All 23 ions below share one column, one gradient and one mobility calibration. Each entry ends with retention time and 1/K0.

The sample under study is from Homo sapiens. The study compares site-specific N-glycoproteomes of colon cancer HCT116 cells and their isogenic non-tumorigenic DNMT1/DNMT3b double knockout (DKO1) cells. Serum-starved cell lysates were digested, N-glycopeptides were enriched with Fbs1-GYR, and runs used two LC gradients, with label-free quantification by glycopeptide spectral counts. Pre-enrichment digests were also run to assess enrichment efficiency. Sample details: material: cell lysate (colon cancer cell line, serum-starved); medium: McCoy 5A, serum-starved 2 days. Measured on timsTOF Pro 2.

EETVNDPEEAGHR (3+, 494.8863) RT 8.6 min; 1/K0 = 0.789
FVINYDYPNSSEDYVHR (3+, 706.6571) RT 31.0 min; 1/K0 = 0.943
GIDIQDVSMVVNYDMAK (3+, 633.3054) RT 45.1 min; 1/K0 = 0.913
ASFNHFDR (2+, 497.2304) RT 10.1 min; 1/K0 = 0.858
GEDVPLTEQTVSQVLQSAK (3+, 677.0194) RT 41.1 min; 1/K0 = 0.950
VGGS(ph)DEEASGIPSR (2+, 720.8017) RT 17.6 min; 1/K0 = 0.957
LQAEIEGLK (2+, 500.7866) RT 22.5 min; 1/K0 = 0.849
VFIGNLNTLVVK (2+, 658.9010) RT 39.2 min; 1/K0 = 0.987
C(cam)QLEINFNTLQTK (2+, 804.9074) RT 34.9 min; 1/K0 = 1.075
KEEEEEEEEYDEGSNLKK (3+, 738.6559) RT 11.6 min; 1/K0 = 0.964
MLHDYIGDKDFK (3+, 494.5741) RT 20.0 min; 1/K0 = 0.789
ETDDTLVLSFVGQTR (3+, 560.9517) RT 42.0 min; 1/K0 = 0.891
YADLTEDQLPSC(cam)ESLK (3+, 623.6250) RT 30.4 min; 1/K0 = 0.853
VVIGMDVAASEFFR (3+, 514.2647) RT 47.5 min; 1/K0 = 0.829
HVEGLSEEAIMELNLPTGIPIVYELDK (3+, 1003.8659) RT 51.3 min; 1/K0 = 1.059
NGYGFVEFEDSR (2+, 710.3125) RT 31.6 min; 1/K0 = 0.998
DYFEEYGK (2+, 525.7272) RT 22.7 min; 1/K0 = 0.881
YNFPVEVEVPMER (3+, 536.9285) RT 40.5 min; 1/K0 = 0.858
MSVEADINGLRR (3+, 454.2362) RT 23.0 min; 1/K0 = 0.789
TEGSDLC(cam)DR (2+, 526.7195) RT 7.8 min; 1/K0 = 0.864
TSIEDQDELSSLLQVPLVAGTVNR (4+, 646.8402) RT 50.4 min; 1/K0 = 0.913
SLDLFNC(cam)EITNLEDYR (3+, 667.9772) RT 48.0 min; 1/K0 = 0.906
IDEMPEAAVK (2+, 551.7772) RT 19.7 min; 1/K0 = 0.888